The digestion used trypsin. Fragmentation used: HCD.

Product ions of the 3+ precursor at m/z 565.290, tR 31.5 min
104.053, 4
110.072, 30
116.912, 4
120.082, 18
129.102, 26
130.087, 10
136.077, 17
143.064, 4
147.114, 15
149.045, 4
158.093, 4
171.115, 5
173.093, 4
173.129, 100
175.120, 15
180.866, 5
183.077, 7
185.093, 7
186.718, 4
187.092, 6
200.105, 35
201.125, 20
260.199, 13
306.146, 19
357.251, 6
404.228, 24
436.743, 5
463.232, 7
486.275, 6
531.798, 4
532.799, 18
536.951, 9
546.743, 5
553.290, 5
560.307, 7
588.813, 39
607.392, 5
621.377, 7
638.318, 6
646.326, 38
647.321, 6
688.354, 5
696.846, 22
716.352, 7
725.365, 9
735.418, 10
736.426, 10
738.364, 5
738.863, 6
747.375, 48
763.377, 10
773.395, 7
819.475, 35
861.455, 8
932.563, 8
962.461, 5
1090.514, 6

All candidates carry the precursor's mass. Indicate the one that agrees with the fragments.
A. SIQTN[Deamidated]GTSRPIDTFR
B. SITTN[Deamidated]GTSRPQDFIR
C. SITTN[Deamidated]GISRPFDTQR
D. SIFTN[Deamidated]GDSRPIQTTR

C; SITTN[Deamidated]GISRPFDTQR. Matched fragment ions of the b and y series: 3 for A, 7 for B, 10 for C and 3 for D.

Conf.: confident
Annotated peaks: {"y1": 175.120, "y3": 404.228, "y6": 763.377, "y9^2": 560.307, "y10^2": 588.813, "y11^2": 646.326, "y12^2": 696.846, "y13^2": 747.375, "b2": 201.125, "b7": 688.354, "y1-17": 158.093, "y13-18^2": 738.364, "y13-17^2": 738.863, "a2": 173.129, "int(GI)": 171.115, "F immonium": 120.082}